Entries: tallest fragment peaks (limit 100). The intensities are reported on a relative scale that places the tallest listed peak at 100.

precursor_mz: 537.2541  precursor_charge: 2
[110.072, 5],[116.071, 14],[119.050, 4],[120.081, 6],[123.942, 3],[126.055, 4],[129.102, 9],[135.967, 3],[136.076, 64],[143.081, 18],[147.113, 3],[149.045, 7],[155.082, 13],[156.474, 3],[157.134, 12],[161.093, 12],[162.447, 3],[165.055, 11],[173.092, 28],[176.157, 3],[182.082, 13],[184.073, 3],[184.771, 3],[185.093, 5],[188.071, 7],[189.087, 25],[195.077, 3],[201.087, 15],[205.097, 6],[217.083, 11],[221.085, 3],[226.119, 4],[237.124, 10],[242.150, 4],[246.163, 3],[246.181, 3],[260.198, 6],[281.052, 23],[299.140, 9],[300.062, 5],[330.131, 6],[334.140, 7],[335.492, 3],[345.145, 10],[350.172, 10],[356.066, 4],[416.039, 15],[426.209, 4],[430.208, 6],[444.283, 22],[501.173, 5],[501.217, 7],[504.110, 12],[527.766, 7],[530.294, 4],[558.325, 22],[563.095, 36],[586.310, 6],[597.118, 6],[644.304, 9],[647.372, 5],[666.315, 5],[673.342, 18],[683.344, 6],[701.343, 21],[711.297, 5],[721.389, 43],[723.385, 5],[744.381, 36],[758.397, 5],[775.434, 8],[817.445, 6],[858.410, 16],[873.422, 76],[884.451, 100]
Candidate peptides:
1) AEEASRPQW (very strong)
Theoretical neutral mass: 1072.4938 Da; Protein match: Transmembrane prolyl 4-hydroxylase (P4HTM, Q9NXG6); Organism: Homo sapiens; Measured neutral mass: 1072.494 Da; Residues whose order the peaks leave open: A1-E2, P7-Q8
Assigned peaks:
873.422	y7
744.381	y6
173.092	a2
673.342	y5
201.087	b2
644.304	b6
586.310	y4
205.097	y1
330.131	b3
430.208	y3
426.209	b8-H2O(2+)

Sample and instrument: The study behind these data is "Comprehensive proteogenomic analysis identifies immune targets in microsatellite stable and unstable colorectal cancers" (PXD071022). The sample under study is from Homo sapiens. Recorded for this sample: material: primary tumor tissue (sigmoid colon); clinical group: colon adenocarcinoma; extract: HLA class I peptides (W6/32 immunoprecipitation). The samples were not digested with a protease. The mass spectrometer used for acquisition was Orbitrap Ascend.